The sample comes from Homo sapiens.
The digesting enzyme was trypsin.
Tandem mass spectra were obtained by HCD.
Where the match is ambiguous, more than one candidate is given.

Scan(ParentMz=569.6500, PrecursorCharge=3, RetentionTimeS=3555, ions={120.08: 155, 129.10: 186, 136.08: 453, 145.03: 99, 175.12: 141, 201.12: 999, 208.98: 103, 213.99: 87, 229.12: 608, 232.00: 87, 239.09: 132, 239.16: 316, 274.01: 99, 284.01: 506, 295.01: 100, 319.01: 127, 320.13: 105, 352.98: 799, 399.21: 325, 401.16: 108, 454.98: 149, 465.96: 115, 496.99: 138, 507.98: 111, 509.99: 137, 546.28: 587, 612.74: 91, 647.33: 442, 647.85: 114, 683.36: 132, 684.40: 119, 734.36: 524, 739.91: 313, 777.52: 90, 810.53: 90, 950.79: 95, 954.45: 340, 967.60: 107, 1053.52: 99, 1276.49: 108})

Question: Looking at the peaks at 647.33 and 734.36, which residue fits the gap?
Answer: That is a gap of 87.03, so it matches serine (S) (residue mass 87.03).

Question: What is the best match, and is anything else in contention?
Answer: DLLAKLVGYSTFSHR [high]

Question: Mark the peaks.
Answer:
Imm-F 120.08
Imm-Y 136.08
y1 175.12
a2 201.12
b2 229.12
y3 399.21
y4 546.28
y5 647.33
y11 2+ 647.85
y12 2+ 683.36
y6 734.36
y13 2+ 739.91
y8 954.45
y9 1053.52

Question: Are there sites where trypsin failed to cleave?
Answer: 1, C-terminal to K5.

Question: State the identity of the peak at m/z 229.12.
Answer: m/z 229.12 is b2: the first 2 residues (DL), charge 1+.

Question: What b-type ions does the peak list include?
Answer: b2.

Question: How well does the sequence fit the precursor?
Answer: Against the calculated m/z of 569.6457, the error is +7.6 ppm.